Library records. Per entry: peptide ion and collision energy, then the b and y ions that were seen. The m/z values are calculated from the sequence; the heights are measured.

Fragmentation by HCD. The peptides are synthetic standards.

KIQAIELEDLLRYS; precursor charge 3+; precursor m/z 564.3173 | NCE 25
[106.05,8] <y1>
[242.19,3] <b2>
[269.11,22] <y2>
[269.65,1] <y4++>
[277.69,3] <b5++>
[326.19,9] <y5++>
[342.21,10] <b6++>
[370.24,10] <b3>
[383.71,6] <y6++>
[398.75,8] <b7++>
[425.21,43] <y3>
[441.28,14] <b4>
[448.23,5] <y7++>
[463.27,8] <b8++>
[504.77,8] <y8++>
[520.78,9] <b9++>
[538.30,100] <y4>
[554.37,39] <b5>
[569.29,2] <y9++>
[577.33,6] <b10++>
[633.87,1] <b11++>
[651.38,31] <y5>
[683.41,76] <b6>
[711.92,61] <b12++>
[766.41,90] <y6>
[793.45,21] <b13++>
[796.49,43] <b7>
[895.45,31] <y7>
[925.54,10] <b8>
[1008.54,6] <y8>
[1040.56,35] <b9>
[1137.58,2] <y9>
[1153.65,4] <b10>

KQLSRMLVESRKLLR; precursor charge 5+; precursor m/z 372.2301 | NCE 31
[175.12,28] <y1>
[201.15,1] <y3++>
[205.13,1] <b5+++>
[229.17,3] <y5+++>
[257.16,1] <b2>
[258.18,12] <y6+++>
[265.19,1] <y4++>
[288.20,21] <y2>
[301.19,1] <y7+++>
[307.19,22] <b5++>
[334.21,1] <y8+++>
[343.25,3] <y5++>
[370.24,1] <b3>
[372.71,13] <b6++>
[386.76,75] <y6++>
[401.29,10] <y3>
[429.25,16] <b7++>
[443.59,1] <b11+++>
[451.28,100] <y7++>
[457.28,1] <b4>
[467.62,2] <y11+++>
[478.79,2] <b8++>
[496.63,25] <y12+++>
[500.82,27] <y8++>
[529.38,9] <y4>
[534.33,6] <y13+++>
[557.36,8] <y9++>
[613.38,2] <b5>
[622.88,3] <y10++>
[664.88,3] <b11++>
[744.42,2] <b6>
[857.50,1] <b7>

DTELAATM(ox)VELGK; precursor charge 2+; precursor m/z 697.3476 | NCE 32
[147.11,6] <y1>
[204.13,33] <y2>
[217.08,39] <b2>
[317.22,32] <y3>
[346.12,79] <b3>
[397.21,2] <y7++>
[446.26,25] <y4>
[459.21,24] <b4>
[468.25,4] <y9++>
[524.79,1] <y10++>
[530.25,14] <b5>
[545.33,19] <y5>
[601.28,9] <b6>
[692.36,17] <y6>
[702.33,1] <b7>
[793.41,44] <y7>
[864.45,84] <y8>
[935.49,100] <y9>
[1048.57,29] <y10>
[1177.61,6] <y11>

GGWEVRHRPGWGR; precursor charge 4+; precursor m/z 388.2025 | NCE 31
[115.05,9] <b2>
[175.12,10] <y1>
[232.14,2] <y2>
[286.65,4] <y5++>
[289.16,1] <y7+++>
[301.13,1] <b3>
[341.19,2] <y8+++>
[364.70,2] <y6++>
[374.21,35] <y9+++>
[417.23,98] <y10+++>
[433.23,12] <y7++>
[475.24,3] <y4>
[479.25,100] <y11+++>
[498.26,29] <y12+++>
[538.28,1] <b9++>
[560.82,1] <y9++>
[572.29,14] <y5>
[625.34,1] <y10++>
[865.45,1] <y7>

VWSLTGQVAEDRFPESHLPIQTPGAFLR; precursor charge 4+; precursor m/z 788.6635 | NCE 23
[175.12,1] <y1>
[286.15,48] <b2>
[330.70,3] <y6++>
[373.19,9] <b3>
[381.22,1] <y7++>
[435.27,1] <y3>
[486.27,1] <b4>
[506.31,1] <y4>
[550.32,15] <y10++>
[563.33,1] <y5>
[587.32,2] <b5>
[606.86,4] <y11++>
[660.38,9] <y6>
[675.39,1] <y12++>
[685.01,1] <b18+++>
[694.37,1] <y18+++>
[718.90,4] <y13++>
[737.38,1] <y19+++>
[761.06,2] <y20+++>
[761.43,4] <y7>
[772.40,1] <b7>
[794.09,2] <y21+++>
[831.42,1] <b22+++>
[831.95,1] <y15++>
[836.77,3] <y22+++>
[855.78,15] <y23+++>
[858.42,1] <b15++>
[871.47,1] <b8>
[889.46,28] <y24+++>
[927.16,12] <y25+++>
[942.50,1] <b9>
[955.48,1] <b26+++>
[956.17,100] <y26+++>
[970.47,2] <b17++>
[983.54,2] <y17++>
[1018.19,6] <y27+++>
[1027.01,2] <b18++>
[1041.05,1] <y18++>
[1099.63,33] <y10>
[1105.57,1] <y19++>
[1141.09,3] <y20++>
[1190.62,1] <y21++>
[1196.11,1] <b21++>
[1212.71,2] <y11>
[1283.16,1] <y23++>
[1333.69,1] <y24++>

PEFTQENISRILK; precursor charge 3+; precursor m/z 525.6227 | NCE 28
[147.11,24] <y1>
[187.14,4] <y3++>
[227.10,39] <b2>
[260.20,8] <y2>
[374.17,7] <b3>
[422.27,6] <y7++>
[475.22,6] <b4>
[486.80,6] <y8++>
[529.38,4] <y4>
[550.82,8] <y9++>
[601.35,22] <y10++>
[601.79,12] <b10++>
[603.28,9] <b5>
[616.41,21] <y5>
[658.34,17] <b11++>
[674.88,100] <y11++>
[714.88,6] <b12++>
[729.50,6] <y6>
[739.40,54] <y12++>
[843.54,6] <y7>
[846.36,5] <b7>

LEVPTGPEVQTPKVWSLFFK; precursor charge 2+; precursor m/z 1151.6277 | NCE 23
[243.13,1] <b2>
[294.18,2] <y2>
[441.25,2] <y3>
[554.33,2] <y4>
[597.32,2] <b6>
[641.37,3] <y5>
[823.42,2] <b8>
[827.45,3] <y6>
[853.47,2] <y14++>
[881.98,6] <y15++>
[922.49,6] <b9>
[981.03,100] <y17++>
[1030.56,30] <y18++>
[1050.55,2] <b10>
[1078.57,7] <b19++>
[1380.77,6] <y11>

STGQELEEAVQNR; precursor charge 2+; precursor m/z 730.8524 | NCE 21
[175.12,11] <y1>
[189.09,16] <b2>
[246.11,2] <b3>
[289.16,40] <y2>
[374.17,29] <b4>
[417.22,99] <y3>
[503.21,38] <b5>
[516.29,56] <y4>
[544.27,2] <y9++>
[587.33,56] <y5>
[608.30,14] <y10++>
[616.29,36] <b6>
[636.81,54] <y11++>
[687.34,7] <y12++>
[716.37,77] <y6>
[745.34,27] <b7>
[845.41,100] <y7>
[874.38,18] <b8>
[945.42,23] <b9>
[958.50,68] <y8>
[1044.48,33] <b10>
[1087.54,44] <y9>
[1172.54,12] <b11>
[1215.60,2] <y10>
[1272.62,10] <y11>
[1286.59,4] <b12>